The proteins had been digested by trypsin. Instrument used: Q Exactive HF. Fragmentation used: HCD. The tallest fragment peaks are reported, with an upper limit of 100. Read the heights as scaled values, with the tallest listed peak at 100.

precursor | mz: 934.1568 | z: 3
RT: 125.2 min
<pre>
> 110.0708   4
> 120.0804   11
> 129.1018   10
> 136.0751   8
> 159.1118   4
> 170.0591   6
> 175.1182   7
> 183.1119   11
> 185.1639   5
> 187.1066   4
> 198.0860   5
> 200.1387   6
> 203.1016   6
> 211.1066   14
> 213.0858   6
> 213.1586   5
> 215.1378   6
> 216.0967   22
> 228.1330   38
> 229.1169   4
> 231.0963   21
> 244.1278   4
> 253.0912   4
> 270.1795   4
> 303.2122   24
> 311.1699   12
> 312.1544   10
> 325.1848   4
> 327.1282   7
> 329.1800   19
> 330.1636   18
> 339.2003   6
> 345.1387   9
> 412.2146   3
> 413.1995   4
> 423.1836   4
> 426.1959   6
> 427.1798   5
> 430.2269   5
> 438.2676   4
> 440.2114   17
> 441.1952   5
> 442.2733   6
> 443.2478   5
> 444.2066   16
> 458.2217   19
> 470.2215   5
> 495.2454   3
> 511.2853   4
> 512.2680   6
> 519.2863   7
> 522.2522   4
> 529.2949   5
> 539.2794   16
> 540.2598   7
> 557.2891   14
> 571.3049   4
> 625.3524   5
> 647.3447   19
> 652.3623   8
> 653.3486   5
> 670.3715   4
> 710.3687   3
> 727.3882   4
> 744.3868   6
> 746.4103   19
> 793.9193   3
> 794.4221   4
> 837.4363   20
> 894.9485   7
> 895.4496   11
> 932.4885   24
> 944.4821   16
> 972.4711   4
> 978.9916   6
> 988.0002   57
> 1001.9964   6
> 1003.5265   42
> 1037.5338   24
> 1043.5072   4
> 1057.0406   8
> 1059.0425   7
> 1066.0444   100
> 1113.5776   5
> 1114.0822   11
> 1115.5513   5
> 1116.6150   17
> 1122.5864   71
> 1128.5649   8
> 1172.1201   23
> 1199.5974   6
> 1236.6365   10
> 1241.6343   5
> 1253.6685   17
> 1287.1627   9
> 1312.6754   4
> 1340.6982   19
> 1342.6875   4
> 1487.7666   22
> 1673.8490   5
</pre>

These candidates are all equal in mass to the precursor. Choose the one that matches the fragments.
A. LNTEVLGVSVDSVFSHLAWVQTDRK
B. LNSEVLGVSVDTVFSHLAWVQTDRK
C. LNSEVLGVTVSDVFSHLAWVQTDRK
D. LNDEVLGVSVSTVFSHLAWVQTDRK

Option A, LNTEVLGVSVDSVFSHLAWVQTDRK. Compare the matched b and y ions: 28 for A, 16 for B, 17 for C and 16 for D.

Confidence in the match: confident
Matched peaks:
* 110.0708 = immonium H
* 120.0804 = immonium F
* 129.1018 = y1-H2O
* 159.1118 = internal-VS-CO
* 185.1639 = internal-VL-CO
* 187.1066 = internal-VS
* 198.0860 = internal-NT-H2O
* 200.1387 = a2
* 203.1016 = internal-TE-CO
* 211.1066 = b2-NH3
* 213.0858 = internal-TE-H2O
* 213.1586 = internal-VL
* 216.0967 = internal-NT
* 228.1330 = b2
* 229.1169 = internal-EV
* 231.0963 = internal-TE
* 244.1278 = internal-GVS
* 270.1795 = internal-VLG
* 303.2122 = y2
* 311.1699 = b3-H2O
* 312.1544 = b3-NH3
* 327.1282 = internal-NTE-H2O
* 329.1800 = b3
* 330.1636 = internal-TEV
* 345.1387 = internal-NTE
* 430.2269 = a4
* 440.2114 = b4-H2O
* 441.1952 = b4-NH3
* 443.2478 = internal-TEVL
* 444.2066 = internal-NTEV
* 458.2217 = b4
* 519.2863 = y4
* 529.2949 = a5
* 539.2794 = b5-H2O
* 540.2598 = b5-NH3
* 557.2891 = b5
* 647.3447 = y5
* 652.3623 = b6-H2O
* 653.3486 = b6-NH3
* 670.3715 = b6
* 710.3687 = b7-NH3
* 727.3882 = b7
* 744.3868 = y12²⁺
* 746.4103 = y6
* 793.9193 = y13²⁺
* 794.4221 = y13²⁺ 13C
* 837.4363 = y14²⁺
* 894.9485 = y15²⁺
* 895.4496 = y15²⁺ 13C
* 932.4885 = y7
* 944.4821 = y16²⁺
* 978.9916 = y17-H2O²⁺
* 988.0002 = y17²⁺
* 1003.5265 = y8
* 1037.5338 = y18²⁺
* 1057.0406 = y19-H2O²⁺
* 1066.0444 = y19²⁺
* 1113.5776 = y20-H2O²⁺
* 1114.0822 = y20-NH3²⁺
* 1116.6150 = y9
* 1122.5864 = y20²⁺
* 1172.1201 = y21²⁺
* 1236.6365 = y22²⁺
* 1253.6685 = y10
* 1287.1627 = y23²⁺
* 1340.6982 = y11
* 1487.7666 = y12